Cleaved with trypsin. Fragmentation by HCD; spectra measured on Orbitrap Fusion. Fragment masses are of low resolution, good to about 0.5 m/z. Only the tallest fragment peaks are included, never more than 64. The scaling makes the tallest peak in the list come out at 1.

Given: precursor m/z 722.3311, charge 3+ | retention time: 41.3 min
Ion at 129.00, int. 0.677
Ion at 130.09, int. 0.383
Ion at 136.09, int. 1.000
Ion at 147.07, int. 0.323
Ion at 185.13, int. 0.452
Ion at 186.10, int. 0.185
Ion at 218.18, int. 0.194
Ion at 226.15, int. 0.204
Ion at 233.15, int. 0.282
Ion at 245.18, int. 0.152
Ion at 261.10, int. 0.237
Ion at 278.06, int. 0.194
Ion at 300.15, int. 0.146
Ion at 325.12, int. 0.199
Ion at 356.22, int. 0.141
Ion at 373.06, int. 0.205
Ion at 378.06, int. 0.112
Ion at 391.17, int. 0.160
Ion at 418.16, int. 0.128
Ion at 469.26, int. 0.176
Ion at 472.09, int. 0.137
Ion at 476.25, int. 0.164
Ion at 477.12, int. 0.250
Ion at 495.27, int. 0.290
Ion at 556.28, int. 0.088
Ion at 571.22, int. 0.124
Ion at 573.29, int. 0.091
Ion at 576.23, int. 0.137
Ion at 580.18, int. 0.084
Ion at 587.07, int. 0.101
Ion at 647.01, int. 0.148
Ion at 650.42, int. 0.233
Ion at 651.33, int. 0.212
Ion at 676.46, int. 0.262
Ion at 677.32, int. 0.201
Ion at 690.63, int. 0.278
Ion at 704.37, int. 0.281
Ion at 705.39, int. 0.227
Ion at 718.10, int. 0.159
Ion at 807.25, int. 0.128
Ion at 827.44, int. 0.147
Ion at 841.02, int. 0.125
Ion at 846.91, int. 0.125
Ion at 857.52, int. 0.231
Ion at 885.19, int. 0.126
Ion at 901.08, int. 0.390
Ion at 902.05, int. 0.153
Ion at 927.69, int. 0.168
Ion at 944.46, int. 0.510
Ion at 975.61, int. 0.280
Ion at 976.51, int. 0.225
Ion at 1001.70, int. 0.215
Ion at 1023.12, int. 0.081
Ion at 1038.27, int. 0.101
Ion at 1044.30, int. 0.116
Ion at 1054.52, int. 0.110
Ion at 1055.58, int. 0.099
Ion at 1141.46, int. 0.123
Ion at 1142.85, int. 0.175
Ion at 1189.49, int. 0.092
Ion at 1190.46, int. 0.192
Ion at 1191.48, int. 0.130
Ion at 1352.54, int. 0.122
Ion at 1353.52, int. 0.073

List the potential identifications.
YNSSDEDNVSQVRDFYVK
Reliability: very strong

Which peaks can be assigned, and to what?
129.00: y1-H2O, 136.09: imm(Y), 147.07: y1, 261.10: b2-NH3, 278.06: b2, 391.17: y3-H2O, 556.28: y4, 571.22: y9++, 827.44: y6, 857.52: y14++, 901.08: y15++, 944.46: y16++, 1001.70: y17++, 1054.52: y8, 1141.46: y9

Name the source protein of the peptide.
Catalase (cat.2.L, Q7SY90), residues 432 to 449; number of other genes with the same peptide: 2.

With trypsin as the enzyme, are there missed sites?
1, located after R13.

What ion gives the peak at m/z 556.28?
That peak, m/z 556.28, is y4: the last 4 residues (FYVK), charge 1+.